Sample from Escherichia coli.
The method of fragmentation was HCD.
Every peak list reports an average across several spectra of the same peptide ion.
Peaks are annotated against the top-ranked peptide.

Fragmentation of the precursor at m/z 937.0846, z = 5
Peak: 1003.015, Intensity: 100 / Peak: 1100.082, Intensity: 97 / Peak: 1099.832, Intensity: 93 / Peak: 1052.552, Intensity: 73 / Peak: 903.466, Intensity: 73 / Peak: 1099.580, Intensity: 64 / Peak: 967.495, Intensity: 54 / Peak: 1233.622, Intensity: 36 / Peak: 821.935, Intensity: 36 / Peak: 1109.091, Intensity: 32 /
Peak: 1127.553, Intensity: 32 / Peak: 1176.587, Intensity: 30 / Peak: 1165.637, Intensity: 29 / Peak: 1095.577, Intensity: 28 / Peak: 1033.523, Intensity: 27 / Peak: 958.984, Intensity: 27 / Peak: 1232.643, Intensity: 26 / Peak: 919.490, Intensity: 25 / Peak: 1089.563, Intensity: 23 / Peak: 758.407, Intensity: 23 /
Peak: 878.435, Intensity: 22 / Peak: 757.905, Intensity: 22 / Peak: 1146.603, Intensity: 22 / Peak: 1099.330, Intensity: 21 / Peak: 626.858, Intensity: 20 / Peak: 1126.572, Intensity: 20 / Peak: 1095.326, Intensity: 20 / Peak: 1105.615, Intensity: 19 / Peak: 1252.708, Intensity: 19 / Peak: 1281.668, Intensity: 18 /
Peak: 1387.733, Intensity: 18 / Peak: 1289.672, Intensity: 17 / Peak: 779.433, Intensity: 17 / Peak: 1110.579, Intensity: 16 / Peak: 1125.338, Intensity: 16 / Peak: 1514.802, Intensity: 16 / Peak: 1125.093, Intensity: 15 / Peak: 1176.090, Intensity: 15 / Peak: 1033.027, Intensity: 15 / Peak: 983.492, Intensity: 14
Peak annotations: 779.433 y7+, 1252.708 y11+, 626.858 y11++, 1514.802 y13+, 757.905 y13++, 821.935 y14++, 903.466 y15++, 967.495 y16++, 1003.015 y17++, 1052.552 y18++, 1109.091 y19++, 1165.637 y20++, 1089.563 b10+, 1176.587 b22++, 1289.672 b24++, 958.984 y16-NH3++, 1100.082 y19-H2O++, 758.407 y13++ isotope
Assignment: N[Deamidated]ATPITNKFTNTSGFANKTQDVLLVAQYQFDFGLRPSIAYTK
Confidence: 0.40
Alternatives: NATPITN[Deamidated]KFTNTSGFANKTQDVLLVAQYQFDFGLRPSIAYTK (confidence 0.30); NATPITNKFTNTSGFAN[Deamidated]KTQDVLLVAQYQFDFGLRPSIAYTK (confidence 0.10); NATPITNKFTN[Deamidated]TSGFANKTQDVLLVAQYQFDFGLRPSIAYTK (confidence 0.05)
Too few site-determining ions to place the modification firmly.
Protein match: Outer membrane porin F (ompF, P02931)
Residues: 258-299